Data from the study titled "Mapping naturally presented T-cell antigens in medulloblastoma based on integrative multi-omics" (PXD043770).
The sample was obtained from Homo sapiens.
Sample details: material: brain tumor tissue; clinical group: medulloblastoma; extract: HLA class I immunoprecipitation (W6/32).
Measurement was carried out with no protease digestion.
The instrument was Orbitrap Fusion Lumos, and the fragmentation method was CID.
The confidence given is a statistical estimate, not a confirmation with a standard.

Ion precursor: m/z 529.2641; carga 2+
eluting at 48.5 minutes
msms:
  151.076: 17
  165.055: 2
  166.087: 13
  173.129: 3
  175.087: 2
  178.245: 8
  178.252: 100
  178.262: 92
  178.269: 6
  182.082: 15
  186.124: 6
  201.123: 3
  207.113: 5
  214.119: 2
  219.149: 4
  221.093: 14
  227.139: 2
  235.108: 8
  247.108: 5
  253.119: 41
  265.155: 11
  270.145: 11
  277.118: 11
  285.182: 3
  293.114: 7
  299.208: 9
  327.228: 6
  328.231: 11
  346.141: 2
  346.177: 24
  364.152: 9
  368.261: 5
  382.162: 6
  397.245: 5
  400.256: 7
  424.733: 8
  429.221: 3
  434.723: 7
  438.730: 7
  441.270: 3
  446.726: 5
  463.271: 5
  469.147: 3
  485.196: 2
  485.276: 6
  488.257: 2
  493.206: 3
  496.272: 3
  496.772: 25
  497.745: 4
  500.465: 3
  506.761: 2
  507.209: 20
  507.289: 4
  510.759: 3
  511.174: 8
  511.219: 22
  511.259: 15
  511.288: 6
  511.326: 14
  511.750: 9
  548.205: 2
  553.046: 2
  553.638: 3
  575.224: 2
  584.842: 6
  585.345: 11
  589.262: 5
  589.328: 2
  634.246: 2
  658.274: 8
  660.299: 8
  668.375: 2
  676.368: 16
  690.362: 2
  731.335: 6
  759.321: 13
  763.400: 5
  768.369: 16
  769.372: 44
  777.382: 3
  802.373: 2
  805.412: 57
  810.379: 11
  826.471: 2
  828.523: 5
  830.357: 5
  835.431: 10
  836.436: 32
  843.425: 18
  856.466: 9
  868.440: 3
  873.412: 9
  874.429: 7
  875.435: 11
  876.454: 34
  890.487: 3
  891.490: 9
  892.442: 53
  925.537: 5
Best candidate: KVATEFESF
P(correct): 99%
Alternatives: none
Precursor error: +0.8 ppm; Intensity explained: 29%; Cleavages seen: 7 of 8; Protein: Caspase-3 (CASP3, P42574); Position in protein: 242-250; Protein's organism: Homo sapiens; Precursor neutral mass: 1056.514 Da; Order not fixed by the main ion series: K1-V2
Peak assignments: 805.412 [b7]; 892.442 [b8]; 253.119 [y2]; 511.219 [y4-H2O]; 507.209 [int TEFE]; 676.368 [b6]; 759.321 [y6]; 166.087 [y1]; 265.155 [b5++]; 364.152 [y3-H2O]; 299.208 [b3]; 235.108 [y2-H2O]; 658.274 [y5]; 400.256 [b4]; 874.429 [b8-H2O]; 511.288 [b5-H2O]; 382.162 [y3]; 446.726 [b8++]; 830.357 [y7]